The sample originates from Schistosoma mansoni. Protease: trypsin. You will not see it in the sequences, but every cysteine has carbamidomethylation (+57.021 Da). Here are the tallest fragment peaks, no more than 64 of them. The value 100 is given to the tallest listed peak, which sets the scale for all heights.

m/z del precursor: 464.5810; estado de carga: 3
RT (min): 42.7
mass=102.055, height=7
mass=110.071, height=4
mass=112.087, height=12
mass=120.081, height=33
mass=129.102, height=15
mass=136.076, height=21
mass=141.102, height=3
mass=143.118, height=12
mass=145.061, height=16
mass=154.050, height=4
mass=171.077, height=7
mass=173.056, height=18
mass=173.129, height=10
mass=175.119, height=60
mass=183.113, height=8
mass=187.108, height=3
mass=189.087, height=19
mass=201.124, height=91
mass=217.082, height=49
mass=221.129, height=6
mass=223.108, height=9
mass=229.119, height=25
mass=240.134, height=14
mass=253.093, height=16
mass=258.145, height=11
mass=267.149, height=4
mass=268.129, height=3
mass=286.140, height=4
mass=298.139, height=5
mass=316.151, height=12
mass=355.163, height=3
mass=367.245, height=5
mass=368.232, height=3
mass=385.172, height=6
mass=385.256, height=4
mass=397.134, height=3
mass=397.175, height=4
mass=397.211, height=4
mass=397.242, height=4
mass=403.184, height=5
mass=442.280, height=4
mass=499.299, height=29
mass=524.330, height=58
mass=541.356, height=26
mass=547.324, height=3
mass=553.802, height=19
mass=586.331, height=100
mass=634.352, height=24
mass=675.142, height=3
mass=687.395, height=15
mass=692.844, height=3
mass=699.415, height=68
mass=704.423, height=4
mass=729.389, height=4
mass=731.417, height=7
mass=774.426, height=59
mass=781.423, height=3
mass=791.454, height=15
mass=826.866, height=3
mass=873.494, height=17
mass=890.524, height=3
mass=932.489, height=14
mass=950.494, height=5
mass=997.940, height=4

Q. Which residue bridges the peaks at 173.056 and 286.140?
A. The gap is 113.084, which matches leucine or isoleucine (L/I), residue mass 113.084.

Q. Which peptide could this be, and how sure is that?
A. DGLSEVSYPLRR (confident)

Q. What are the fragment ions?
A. 102.055 imm(E), 112.087 imm(R-NH3), 136.076 imm(Y), 145.061 a2, 173.056 b2, 175.119 y1, 258.145 a3, 268.129 b3-H2O, 286.140 b3, 298.139 int SEV-H2O, 316.151 int SEV, 355.163 b4-H2O, 367.245 int PLR, 403.184 int SEVS, 524.330 y4-NH3, 541.356 y4, 553.802 y9 2+, 687.395 y5-NH3, 704.423 y5, 774.426 y6-NH3, 791.454 y6, 873.494 y7-NH3, 890.524 y7
Probably mixed in: DIISGGPIR/2 at m/z 464.27, with 229.119 b2, 385.256 y3, 442.280 y4, 499.299 y5, 586.331 y6, 699.415 y7